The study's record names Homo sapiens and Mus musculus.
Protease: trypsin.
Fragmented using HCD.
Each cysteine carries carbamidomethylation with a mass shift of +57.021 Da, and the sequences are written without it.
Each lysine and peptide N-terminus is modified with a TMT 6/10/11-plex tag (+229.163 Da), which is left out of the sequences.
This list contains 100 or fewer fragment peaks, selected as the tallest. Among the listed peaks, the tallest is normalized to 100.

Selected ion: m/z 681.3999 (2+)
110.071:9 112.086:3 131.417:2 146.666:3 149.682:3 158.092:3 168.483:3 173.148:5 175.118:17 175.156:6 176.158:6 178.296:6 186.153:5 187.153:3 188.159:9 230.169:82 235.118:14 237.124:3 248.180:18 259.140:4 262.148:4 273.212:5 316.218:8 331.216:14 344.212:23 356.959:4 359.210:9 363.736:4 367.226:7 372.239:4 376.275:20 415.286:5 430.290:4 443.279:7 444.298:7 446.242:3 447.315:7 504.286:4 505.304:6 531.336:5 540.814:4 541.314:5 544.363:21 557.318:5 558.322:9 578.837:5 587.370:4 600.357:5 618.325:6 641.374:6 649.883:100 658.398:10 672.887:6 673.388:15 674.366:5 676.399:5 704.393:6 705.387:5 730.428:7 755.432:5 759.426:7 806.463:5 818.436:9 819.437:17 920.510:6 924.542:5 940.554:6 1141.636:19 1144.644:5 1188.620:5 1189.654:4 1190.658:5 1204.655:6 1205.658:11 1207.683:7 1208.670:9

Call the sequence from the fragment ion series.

The precursor m/z of 681.3999 at charge 2+ translates to a neutral mass of 1360.785 Da.

The y series goes from the C-terminus, and its starting value is water plus a proton (19.018):
y1 376.275: +357.257 = K(+229.16)
y2 447.315: +71.040 = A
y3 544.363: +97.048 = P
y4 658.398: +114.035 = N
The whole peptide (MH+) lies 703.39 above the last y ion, matching a gap, left open

b series from the N-terminal end, starting value H+ (1.007):
b1 344.212: +343.205 = N with the terminal +229.16
b2 443.279: +99.067 = V
b3 557.318: +114.039 = N
b4 704.393: +147.075 = F
b5 818.436: +114.043 = N
Delta mass, final b ion to full peptide (MH+ minus water): 525.35 = a gap, left open

The spectrum matches NVNFNPAK, whose calculated mass is 1360.787 Da.

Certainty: 0.99
Peak annotations: {"whole tag": 230.17, "b1": 344.21, "y3": 544.36, "y1": 376.28, "y4": 658.40, "b5": 818.44, "a1": 316.22, "y2": 447.32, "b2": 443.28, "parent-NH3^2+": 672.89, "b4": 704.39, "y4-NH3": 641.37, "a2": 415.29, "b3": 557.32, "a4": 676.40, "y2-NH3": 430.29}